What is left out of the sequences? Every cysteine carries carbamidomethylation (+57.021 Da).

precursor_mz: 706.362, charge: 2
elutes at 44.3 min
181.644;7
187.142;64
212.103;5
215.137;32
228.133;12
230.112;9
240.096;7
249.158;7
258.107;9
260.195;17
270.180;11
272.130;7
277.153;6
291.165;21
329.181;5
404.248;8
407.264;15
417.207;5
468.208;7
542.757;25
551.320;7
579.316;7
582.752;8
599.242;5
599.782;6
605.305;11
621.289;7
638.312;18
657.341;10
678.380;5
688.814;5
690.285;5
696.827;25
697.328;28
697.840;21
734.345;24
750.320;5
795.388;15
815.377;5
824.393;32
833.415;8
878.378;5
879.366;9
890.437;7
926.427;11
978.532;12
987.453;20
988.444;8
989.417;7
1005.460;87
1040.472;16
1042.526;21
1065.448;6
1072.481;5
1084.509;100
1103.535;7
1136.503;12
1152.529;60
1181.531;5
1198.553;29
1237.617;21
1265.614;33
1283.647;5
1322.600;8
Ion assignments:
* 260.195 = y2
* 407.264 = y3
* 579.316 = y5
* 678.380 = y6
* 272.130 = b2
* 605.305 = b5
* 734.345 = b6
* 833.415 = b7
* 417.207 = b7++
* 890.437 = b8
* 1005.460 = b9
* 1152.529 = b10
* 1265.614 = b11
* 1237.617 = y11-H2O
* 987.453 = b9-H2O
* 988.444 = b9-NH3
* 697.840 = parent-NH3++
Proposed peptide: RDYGLEVGDFIK (confident)
Modifications: none; Elemental formula: C64H98N16O20; Theoretical neutral mass: 1410.7143 Da; Cleavages seen: 8 of 11; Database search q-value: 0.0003; Measured neutral mass: 1410.709 Da
Probable second peptide in the scan: QELNMDEFIGSK [z=2] - b2 258.107, y3 291.165, y4 404.248, y5 551.320, y7 795.388, y8 926.427, y9 1040.472

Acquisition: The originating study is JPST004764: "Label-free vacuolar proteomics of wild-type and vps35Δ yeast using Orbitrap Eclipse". The biological source of the sample is Saccharomyces cerevisiae. The sample: strain: BY4741; material: isolated vacuoles; genotype: vps35 deletion; time: stationary phase. Proteins were subjected to digestion with trypsin. Mass spectrometer: Orbitrap Eclipse. Fragmentation method: HCD.